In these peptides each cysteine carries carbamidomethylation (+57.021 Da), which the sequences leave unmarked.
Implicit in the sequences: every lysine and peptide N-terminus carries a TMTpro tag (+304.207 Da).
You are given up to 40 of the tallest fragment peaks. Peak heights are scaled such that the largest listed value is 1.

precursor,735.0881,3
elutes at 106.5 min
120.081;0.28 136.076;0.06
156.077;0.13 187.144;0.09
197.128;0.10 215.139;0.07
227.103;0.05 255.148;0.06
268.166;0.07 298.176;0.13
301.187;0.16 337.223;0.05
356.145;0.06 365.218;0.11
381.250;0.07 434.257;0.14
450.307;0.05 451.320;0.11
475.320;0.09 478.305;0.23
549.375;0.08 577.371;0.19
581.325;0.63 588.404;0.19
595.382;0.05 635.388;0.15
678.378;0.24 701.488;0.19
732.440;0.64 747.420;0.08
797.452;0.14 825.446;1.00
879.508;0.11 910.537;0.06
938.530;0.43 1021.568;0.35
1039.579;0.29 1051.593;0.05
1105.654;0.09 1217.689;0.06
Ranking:
* EFPFLTLTAFPPGLLVH - 99%
Chemical formula: C103[13C]7H164N20[15N]2O25 | Monoisotopic mass: 2202.2414 Da | Mass error: +0.5 ppm | Explained intensity: 79% | Backbone bonds with an ion: 12 of 16 | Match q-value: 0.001 | Protein: C2 calcium-dependent domain containing 5 (C2cd5, A0ABK0LND7) | Organism: Rattus norvegicus | Order taken from the database: T8-A9, P12-L15
Fragment annotation:
m/z 156.077: y1
m/z 255.148: y2
m/z 635.388: y6
m/z 732.440: y7
m/z 879.508: y8
m/z 1051.593: y10
m/z 434.257: b1
m/z 581.325: b2
m/z 678.378: b3
m/z 825.446: b4
m/z 938.530: b5
m/z 1039.579: b6
m/z 1021.568: b6-H2O
m/z 797.452: a4
m/z 910.537: a5
m/z 187.144: internal LT-CO
m/z 197.128: internal LT-H2O
m/z 215.139: internal LT
m/z 268.166: internal PGL
m/z 365.218: internal PPGL
m/z 381.250: internal PGLL
m/z 478.305: internal PPGLL
m/z 577.371: internal PPGLLV
m/z 120.081: imm. F

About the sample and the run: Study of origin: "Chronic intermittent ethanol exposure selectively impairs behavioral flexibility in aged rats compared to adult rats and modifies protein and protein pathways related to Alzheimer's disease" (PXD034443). The sample was sourced from Rattus norvegicus. Sample conditions: material: hippocampus; time: young adult (8 weeks old at start); tmt mix: ethanol gavage and water gavage rats; fraction: 22. Peptides were generated by digestion with trypsin. Note that the instrument was Q Exactive HF.